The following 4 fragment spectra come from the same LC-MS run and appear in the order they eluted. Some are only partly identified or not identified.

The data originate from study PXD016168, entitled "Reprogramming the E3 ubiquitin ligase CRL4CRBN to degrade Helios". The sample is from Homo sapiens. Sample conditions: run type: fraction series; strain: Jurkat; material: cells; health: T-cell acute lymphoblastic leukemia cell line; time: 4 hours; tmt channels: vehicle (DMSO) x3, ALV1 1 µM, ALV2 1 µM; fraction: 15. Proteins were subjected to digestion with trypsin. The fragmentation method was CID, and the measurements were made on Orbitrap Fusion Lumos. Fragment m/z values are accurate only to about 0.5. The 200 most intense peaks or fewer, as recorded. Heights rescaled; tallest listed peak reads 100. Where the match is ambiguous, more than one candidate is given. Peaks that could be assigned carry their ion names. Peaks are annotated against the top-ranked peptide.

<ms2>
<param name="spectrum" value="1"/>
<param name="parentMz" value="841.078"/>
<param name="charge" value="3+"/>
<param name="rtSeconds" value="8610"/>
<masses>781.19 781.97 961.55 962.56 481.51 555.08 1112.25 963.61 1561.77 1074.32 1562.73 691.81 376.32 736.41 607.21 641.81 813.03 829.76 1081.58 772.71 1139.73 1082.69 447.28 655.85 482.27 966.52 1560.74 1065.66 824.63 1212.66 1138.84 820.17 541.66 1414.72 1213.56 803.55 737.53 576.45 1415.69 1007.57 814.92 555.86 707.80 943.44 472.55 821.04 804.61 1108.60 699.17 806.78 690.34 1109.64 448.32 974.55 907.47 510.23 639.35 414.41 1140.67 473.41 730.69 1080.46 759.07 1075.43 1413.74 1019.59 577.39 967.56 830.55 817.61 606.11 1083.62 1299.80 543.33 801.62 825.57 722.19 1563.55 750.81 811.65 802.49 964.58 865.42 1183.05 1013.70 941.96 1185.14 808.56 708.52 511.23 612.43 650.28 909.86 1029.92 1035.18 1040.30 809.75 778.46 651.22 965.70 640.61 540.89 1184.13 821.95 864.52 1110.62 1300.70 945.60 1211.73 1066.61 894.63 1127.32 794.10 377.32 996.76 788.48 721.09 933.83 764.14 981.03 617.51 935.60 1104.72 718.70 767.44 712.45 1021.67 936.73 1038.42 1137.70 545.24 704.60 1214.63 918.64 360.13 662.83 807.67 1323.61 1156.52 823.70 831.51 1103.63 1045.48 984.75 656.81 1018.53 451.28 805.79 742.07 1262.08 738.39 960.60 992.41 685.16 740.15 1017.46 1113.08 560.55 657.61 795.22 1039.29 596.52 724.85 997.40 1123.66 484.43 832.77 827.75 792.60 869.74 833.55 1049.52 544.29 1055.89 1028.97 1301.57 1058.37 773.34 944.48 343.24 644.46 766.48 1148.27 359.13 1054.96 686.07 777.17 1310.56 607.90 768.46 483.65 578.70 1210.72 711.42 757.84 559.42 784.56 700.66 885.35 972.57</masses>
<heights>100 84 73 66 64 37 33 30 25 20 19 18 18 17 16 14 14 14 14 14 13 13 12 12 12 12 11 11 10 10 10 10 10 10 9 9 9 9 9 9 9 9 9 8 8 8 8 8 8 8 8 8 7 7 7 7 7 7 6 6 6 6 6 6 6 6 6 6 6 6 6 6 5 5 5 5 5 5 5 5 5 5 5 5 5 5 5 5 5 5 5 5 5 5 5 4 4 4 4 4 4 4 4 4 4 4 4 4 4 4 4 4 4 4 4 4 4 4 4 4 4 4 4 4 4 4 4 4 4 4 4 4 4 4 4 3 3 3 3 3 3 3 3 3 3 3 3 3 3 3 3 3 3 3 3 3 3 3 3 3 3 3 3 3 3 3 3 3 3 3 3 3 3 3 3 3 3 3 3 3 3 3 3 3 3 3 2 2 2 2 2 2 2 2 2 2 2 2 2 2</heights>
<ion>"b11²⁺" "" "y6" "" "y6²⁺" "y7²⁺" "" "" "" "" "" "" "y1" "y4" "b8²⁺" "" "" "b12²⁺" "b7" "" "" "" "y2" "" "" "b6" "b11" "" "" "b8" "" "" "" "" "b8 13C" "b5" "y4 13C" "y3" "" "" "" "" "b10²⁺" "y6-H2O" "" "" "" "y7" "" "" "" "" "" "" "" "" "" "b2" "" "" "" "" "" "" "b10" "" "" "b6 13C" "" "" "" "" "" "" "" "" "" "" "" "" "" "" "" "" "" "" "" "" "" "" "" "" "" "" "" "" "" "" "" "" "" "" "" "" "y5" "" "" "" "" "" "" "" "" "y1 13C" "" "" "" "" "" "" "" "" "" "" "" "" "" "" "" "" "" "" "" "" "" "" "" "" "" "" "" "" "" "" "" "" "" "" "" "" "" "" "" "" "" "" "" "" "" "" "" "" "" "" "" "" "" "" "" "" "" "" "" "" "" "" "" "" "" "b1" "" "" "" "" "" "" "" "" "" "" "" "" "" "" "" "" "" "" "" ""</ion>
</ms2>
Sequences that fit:
- [TMT6plex]-IAPQ[Deamidated]YYDMSNFPQC[Carbamidomethyl]EAK[TMT6plex]	30%
- [TMT6plex]-IAPQYYDMSN[Deamidated]FPQC[Carbamidomethyl]EAK[TMT6plex]	20%
The site of the modification is ambiguous.
Measured neutral mass: 2520.212 Da

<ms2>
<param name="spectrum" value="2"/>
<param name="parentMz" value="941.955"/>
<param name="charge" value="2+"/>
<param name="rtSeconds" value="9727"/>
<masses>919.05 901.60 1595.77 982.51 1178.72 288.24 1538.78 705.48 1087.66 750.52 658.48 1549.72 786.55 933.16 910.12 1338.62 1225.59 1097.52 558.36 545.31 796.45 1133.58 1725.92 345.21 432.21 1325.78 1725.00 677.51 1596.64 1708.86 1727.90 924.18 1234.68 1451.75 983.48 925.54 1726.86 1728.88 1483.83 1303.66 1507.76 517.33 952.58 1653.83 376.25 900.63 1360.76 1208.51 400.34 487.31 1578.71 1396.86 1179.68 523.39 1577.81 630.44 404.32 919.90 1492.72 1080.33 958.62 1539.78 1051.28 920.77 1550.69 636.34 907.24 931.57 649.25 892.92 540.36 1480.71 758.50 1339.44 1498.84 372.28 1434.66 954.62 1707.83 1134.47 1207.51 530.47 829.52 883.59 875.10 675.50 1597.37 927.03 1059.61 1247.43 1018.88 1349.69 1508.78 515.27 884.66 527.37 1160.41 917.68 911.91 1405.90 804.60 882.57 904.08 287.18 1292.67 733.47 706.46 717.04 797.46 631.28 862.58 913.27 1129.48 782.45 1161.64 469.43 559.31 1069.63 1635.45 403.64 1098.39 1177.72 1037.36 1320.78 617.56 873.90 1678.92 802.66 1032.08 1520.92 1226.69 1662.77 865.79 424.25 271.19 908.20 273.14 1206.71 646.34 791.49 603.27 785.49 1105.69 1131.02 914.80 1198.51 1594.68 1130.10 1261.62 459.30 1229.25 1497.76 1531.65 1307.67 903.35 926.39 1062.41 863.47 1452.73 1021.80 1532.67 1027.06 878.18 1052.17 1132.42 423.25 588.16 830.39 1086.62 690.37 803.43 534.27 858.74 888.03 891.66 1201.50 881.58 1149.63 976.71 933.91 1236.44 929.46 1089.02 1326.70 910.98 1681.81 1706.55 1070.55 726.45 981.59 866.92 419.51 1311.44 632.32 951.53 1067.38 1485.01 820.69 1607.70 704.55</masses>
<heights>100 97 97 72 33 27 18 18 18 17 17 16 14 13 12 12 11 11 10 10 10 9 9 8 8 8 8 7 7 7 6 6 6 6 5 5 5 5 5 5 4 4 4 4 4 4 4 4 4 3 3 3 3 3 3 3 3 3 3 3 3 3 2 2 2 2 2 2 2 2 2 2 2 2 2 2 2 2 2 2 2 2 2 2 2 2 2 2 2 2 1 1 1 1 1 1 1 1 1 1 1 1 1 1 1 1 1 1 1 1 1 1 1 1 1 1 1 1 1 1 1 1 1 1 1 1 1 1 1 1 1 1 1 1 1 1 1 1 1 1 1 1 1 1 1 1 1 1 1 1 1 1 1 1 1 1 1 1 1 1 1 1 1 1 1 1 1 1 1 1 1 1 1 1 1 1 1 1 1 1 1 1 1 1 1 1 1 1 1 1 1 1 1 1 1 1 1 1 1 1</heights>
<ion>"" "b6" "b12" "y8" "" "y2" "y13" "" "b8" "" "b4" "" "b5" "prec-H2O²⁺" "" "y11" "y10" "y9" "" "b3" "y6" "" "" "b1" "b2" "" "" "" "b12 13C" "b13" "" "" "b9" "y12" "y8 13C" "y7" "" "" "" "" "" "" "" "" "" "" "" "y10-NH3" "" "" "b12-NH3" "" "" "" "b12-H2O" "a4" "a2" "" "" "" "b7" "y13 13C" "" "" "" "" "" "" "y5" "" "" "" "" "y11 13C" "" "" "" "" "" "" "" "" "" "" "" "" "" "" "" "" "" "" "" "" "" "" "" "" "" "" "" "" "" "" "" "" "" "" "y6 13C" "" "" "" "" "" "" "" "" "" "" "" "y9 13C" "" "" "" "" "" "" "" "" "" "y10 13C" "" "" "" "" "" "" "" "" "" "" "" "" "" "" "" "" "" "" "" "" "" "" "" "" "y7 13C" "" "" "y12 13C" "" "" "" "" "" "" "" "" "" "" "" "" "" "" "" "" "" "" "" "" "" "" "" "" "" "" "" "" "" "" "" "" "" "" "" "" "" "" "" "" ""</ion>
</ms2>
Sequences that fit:
- [TMT6plex]-DSLLQDGEFS[Formyl]MDLR	90%
Calculated mass: 1881.8981 Da
Cleavages seen: 11 of 13
Measured neutral mass: 1881.895 Da

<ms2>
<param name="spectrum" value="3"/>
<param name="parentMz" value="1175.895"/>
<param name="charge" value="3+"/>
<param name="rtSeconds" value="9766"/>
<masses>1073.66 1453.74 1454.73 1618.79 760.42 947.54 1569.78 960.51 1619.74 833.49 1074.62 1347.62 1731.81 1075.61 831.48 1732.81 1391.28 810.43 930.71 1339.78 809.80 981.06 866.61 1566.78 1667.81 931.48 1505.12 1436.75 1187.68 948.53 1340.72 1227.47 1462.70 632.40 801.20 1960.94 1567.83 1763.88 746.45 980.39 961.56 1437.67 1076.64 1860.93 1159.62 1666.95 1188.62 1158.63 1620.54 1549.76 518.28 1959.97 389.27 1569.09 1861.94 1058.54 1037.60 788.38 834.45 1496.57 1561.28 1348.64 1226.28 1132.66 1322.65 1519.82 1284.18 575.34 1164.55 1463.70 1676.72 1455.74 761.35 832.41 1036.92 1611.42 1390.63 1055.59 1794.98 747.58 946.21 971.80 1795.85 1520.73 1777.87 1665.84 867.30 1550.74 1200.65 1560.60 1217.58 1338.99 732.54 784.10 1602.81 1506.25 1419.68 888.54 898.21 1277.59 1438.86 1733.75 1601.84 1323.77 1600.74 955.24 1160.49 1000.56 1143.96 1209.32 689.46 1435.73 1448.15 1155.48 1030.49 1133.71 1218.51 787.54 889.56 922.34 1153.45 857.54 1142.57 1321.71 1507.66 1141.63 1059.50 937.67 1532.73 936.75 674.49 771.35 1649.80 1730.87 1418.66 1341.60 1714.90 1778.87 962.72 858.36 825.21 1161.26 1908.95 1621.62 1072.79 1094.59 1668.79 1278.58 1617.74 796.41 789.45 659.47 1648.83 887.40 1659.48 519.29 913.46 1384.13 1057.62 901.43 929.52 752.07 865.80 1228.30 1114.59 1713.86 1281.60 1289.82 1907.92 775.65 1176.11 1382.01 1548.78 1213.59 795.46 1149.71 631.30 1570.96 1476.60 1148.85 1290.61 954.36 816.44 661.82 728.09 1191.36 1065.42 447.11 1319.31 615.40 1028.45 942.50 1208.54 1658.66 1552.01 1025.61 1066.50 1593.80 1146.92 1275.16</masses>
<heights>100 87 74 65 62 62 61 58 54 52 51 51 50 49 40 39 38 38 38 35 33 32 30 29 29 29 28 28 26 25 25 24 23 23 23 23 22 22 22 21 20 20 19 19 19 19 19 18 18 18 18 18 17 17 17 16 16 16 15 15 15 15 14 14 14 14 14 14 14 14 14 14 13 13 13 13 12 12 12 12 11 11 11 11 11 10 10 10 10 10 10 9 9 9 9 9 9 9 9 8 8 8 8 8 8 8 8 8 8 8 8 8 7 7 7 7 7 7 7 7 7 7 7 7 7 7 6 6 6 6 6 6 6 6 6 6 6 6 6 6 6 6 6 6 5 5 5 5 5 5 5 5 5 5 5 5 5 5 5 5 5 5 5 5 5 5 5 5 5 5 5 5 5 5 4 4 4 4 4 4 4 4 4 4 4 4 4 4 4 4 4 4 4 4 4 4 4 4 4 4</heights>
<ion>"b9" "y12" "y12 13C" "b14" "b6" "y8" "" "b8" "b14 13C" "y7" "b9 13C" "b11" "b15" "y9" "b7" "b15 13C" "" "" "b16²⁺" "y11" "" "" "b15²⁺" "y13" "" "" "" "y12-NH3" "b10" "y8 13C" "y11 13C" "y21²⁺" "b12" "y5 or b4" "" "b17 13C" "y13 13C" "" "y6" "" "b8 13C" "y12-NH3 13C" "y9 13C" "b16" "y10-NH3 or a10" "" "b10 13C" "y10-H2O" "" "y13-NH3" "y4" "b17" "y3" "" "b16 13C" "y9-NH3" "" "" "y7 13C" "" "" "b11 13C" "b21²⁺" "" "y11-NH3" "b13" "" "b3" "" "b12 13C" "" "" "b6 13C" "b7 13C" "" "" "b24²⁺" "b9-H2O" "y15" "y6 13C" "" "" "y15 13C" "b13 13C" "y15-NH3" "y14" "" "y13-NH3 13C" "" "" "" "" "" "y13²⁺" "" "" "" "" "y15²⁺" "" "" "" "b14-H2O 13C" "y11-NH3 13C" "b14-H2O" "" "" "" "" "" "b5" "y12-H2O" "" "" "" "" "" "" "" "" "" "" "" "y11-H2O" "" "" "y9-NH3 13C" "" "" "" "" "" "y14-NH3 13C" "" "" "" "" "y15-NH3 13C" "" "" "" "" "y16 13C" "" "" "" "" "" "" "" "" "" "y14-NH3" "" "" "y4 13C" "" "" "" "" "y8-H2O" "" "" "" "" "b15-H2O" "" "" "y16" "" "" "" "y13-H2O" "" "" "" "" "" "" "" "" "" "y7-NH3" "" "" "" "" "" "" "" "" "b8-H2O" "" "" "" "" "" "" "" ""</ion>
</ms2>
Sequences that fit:
- [TMT6plex]-DTEGGAAEINC[Carbamidomethyl]N[Deamidated]GVIEVINYTQNSNNETLR	60%
- [TMT6plex]-DTEGGAAEIN[Deamidated]C[Carbamidomethyl]NGVIEVINYTQNSNNETLR	25%
The site of the modification is ambiguous.
Measured neutral mass: 3524.663 Da

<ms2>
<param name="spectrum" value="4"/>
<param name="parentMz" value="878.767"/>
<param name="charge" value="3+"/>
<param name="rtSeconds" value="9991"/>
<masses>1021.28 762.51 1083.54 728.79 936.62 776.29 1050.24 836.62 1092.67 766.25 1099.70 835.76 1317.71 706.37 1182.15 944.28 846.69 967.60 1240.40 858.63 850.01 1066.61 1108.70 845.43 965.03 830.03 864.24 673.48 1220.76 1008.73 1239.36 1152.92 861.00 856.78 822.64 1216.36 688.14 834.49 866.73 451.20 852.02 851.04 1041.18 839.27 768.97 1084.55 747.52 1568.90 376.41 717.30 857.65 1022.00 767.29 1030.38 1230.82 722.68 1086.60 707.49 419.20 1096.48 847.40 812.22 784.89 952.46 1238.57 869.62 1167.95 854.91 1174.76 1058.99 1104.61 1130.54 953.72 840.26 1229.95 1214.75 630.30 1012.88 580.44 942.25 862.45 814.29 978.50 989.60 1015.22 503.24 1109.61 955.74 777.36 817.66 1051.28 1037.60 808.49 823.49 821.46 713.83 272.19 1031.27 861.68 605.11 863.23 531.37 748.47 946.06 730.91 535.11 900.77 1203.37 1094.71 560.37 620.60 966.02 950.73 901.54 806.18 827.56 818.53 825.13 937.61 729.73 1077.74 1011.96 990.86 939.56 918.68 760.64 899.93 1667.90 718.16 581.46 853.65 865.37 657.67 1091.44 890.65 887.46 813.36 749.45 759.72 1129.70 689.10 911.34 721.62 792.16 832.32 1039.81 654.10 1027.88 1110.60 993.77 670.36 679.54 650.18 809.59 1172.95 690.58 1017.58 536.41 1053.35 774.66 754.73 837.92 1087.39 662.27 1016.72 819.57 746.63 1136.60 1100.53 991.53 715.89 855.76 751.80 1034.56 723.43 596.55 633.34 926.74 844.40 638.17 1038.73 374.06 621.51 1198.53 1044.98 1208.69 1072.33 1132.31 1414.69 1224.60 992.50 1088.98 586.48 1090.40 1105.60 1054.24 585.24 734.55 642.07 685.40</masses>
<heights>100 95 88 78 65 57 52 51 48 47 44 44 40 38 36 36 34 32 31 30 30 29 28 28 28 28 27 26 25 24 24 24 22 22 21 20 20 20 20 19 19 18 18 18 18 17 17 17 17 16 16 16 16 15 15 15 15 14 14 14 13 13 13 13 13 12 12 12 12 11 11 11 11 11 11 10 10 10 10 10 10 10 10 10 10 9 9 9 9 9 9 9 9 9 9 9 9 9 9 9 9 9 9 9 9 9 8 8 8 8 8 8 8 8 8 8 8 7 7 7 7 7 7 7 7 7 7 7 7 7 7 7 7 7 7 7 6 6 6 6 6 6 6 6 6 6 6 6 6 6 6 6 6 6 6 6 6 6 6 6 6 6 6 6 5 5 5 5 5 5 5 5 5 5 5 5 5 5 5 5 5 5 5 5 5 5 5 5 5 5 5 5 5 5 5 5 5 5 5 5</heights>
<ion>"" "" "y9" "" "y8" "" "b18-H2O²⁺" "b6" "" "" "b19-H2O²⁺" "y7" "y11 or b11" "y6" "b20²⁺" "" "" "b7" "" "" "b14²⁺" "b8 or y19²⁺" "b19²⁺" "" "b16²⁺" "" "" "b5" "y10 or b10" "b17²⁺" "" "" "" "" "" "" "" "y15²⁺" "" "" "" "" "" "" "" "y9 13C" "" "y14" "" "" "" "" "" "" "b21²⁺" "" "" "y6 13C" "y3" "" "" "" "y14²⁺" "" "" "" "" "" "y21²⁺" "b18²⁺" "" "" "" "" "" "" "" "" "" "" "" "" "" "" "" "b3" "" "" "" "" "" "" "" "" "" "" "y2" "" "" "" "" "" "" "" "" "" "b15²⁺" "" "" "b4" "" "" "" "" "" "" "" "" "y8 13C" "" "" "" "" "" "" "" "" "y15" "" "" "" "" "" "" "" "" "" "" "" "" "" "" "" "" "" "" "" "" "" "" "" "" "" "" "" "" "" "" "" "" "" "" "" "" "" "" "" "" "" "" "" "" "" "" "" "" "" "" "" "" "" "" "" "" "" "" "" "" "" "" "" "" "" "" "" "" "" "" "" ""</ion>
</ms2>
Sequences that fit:
- [TMT6plex]-GSEGLYMVN[Ammonia-loss]GPPHFTESTVFPR	70%
Measured neutral mass: 2633.279 Da